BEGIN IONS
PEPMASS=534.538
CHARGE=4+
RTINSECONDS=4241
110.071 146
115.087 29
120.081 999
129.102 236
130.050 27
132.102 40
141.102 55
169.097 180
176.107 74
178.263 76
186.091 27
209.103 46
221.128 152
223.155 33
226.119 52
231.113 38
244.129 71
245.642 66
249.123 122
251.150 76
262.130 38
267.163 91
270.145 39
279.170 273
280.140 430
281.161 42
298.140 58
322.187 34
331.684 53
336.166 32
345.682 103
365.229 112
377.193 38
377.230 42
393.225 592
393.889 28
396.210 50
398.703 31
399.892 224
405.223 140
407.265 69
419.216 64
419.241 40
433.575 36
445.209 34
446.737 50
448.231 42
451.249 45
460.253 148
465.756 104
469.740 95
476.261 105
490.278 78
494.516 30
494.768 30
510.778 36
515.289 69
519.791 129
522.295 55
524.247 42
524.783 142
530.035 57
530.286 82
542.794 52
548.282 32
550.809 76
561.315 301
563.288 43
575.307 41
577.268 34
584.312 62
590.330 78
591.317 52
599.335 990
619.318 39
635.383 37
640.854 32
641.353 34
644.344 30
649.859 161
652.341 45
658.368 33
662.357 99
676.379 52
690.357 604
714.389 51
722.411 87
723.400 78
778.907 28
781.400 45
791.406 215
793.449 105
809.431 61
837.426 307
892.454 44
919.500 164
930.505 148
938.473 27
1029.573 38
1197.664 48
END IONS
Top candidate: AAHLPAEFTPAVHASLDKFL (prob. 99%)
Modifications: none
Share of listed intensity explained: 79%
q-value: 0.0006
Taxon: Homo sapiens
Neutral mass: 2134.123 Da
Order taken from the database: A1-H3
Identified fragments: 110.07 is imm H, 115.09 is a2, 120.08 is imm F, 132.10 is y1, 141.10 is int(PA-CO), 169.10 is int(PA), 209.10 is int(AH), 221.13 is int(FT-CO), 223.16 is int(HL-CO), 231.11 is int(FT-H2O), 244.13 is int(DK), 245.64 is b5++, 249.12 is int(FT), 251.15 is int(HL), 262.13 is b3-H2O, 270.15 is int(TPA), 279.17 is y2, 280.14 is b3, 281.16 is b6++, 298.14 is int(PAE), 322.19 is int(AHL), 345.68 is b7++, 365.23 is a4, 393.23 is b4, 399.89 is y11+++, 405.22 is int(PAVH), 407.27 is y3, 419.22 is b8++, 419.24 is int(AHLP), 433.58 is y12+++, 445.21 is int(PAEF), 448.23 is b13+++, 465.76 is y8++, 469.74 is b9++, 476.26 is int(PAVHA), 490.28 is b5, 515.29 is y9++, 522.30 is y4, 530.04 is precursor-H2O++++, 530.29 is precursor-NH3++++, 550.81 is y10++, 561.32 is b6, 590.33 is y11-H2O++, 599.34 is y11++, 635.38 is y5, 640.85 is y12-H2O++, 641.35 is y12-H2O++ isotope, 649.86 is y12++, 662.36 is a7, 690.36 is b7, 714.39 is y13-H2O++, 722.41 is y6, 723.40 is y13++, 778.91 is y14-H2O++, 793.45 is y7, 809.43 is a8, 837.43 is b8, 919.50 is y17-H2O++, 930.51 is y8, 938.47 is b9, 1029.57 is y9, 1197.66 is y11

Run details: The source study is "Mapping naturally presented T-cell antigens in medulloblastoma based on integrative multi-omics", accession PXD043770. Sample: Homo sapiens. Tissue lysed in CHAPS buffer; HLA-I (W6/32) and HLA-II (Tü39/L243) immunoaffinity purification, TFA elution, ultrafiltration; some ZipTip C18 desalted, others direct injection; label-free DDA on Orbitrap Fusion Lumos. Sample conditions: material: brain tumor tissue; clinical group: medulloblastoma; extract: HLA class II immunoprecipitation (Tü39 and L243). The peptides under study were measured in the absence of a protease digestion step. Spectra were acquired by HCD fragmentation; the instrument was Orbitrap Fusion Lumos.